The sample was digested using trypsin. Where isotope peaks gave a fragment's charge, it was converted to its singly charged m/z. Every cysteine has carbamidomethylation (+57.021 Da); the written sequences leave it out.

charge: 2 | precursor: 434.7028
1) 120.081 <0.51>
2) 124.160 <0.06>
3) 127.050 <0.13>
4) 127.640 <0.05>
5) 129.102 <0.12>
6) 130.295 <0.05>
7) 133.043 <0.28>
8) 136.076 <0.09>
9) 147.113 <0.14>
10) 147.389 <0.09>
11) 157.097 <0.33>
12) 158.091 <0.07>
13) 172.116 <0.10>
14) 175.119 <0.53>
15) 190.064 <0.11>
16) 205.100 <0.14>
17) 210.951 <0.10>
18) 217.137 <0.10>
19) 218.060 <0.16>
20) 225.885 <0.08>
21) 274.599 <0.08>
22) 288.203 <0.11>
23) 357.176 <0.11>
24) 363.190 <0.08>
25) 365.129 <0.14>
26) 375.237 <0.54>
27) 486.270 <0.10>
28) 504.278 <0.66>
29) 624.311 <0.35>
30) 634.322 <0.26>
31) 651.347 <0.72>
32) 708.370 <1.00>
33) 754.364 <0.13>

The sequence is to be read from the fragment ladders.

A neutral mass of 867.391 Da follows from the precursor at m/z 434.7028 with charge 2+.

y ladder, read from the C-terminal end, beginning with water plus a proton (19.018):
y1 175.119: +156.101 = R
y2 288.203: +113.084 = L/I
y3 375.237: +87.034 = S
y4 504.278: +129.041 = E
y5 651.347: +147.069 = F
y6 708.370: +57.023 = G
Beyond the last y ion, up to the whole peptide (MH+): 160.03 = C(+57.02)

From a start of one proton (1.007), the b ions read from the N-terminal end:
b2 218.060: +217.053 = a gap that could be C(+57.02) + G
b3 365.129: +147.069 = F

Calculated mass 867.391 Da; matched peptide CGFESIR. Telling L from I takes more than these masses.

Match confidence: 99%
Assignments:
m/z 120.08: immonium F
m/z 133.04: a1
m/z 158.09: y1-NH3
m/z 175.12: y1
m/z 190.06: a2
m/z 218.06: b2
m/z 288.20: y2
m/z 365.13: b3
m/z 375.24: y3
m/z 486.27: y4-H2O
m/z 504.28: y4
m/z 634.32: y5-NH3
m/z 651.35: y5
m/z 708.37: y6